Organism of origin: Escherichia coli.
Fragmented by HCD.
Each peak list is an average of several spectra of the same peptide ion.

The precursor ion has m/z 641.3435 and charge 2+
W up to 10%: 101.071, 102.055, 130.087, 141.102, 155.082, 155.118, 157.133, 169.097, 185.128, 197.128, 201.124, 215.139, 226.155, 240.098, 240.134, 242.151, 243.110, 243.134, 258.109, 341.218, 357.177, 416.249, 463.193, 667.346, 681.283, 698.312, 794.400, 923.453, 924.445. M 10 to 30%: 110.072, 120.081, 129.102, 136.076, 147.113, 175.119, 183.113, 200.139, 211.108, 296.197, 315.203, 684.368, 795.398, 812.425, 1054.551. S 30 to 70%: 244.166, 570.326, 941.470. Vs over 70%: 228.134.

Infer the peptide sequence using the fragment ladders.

A neutral mass of 1280.672 Da follows from the precursor at m/z 641.3435 with charge 2+.

The y ladder begins at 19.018 (water plus a proton) and is read from the C-terminus:
y1 147.113: +128.095 = K
y2 244.166: +97.053 = P
y3 315.203: +71.037 = A
y4 416.249: +101.046 = T
y6 570.326: +154.077 = a gap (could be G + P, in either order)
y7 684.368: +114.042 = N
y8 812.425: +128.057 = Q
y9 941.470: +129.045 = perhaps E
y10 1054.551: +113.081 = L/I
Difference between MH+ and the last y ion: 227.13 = a gap (could be A + R, or L/I + N, or Q + V, in either order)

Reading the b ions from the N-terminus, with a proton (1.007) as the start:
b2 228.134: +227.127 = a gap (could be A + R, or L/I + N, or Q + V, in either order)
b3 341.218: +113.084 = L/I

Reading, N- to C-terminus: <227.127>L<129.045>QN<154.077>TAPK (unresolved stretches are given as masses). Mass does not tell L from I, so L stands for either.

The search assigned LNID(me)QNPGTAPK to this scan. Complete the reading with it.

227.127 = LN (calculated 227.127)
129.045 = D(me) (calculated 129.043)
154.077 = PG (calculated 154.074)
Calculated mass 1280.672 Da; observed 1280.672 Da.

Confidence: 0.99
Peak annotations: 228.134 [b2], 570.326 [y6], 941.470 [y9], 244.166 [y2], 200.139 [a2], 129.102 [y1-H2O], 211.108 [b2-NH3], 812.425 [y8], 1054.551 [y10], 684.368 [y7], 147.113 [y1], 795.398 [y8-NH3], 315.203 [y3], 341.218 [b3], 130.087 [y1-NH3], 141.102 [internal AP-CO], 215.139 [internal ID(me)-CO], 243.134 [internal ID(me)], 155.082 [internal PG], 101.071 [Imm-Q], 226.155 [y2-H2O], 169.097 [internal AP], 258.109 [internal D(me)Q], 923.453 [y9-H2O], 243.110 [internal QN], 357.177 [internal NID(me)], 924.445 [y9-NH3], 416.249 [y4], 667.346 [y7-NH3]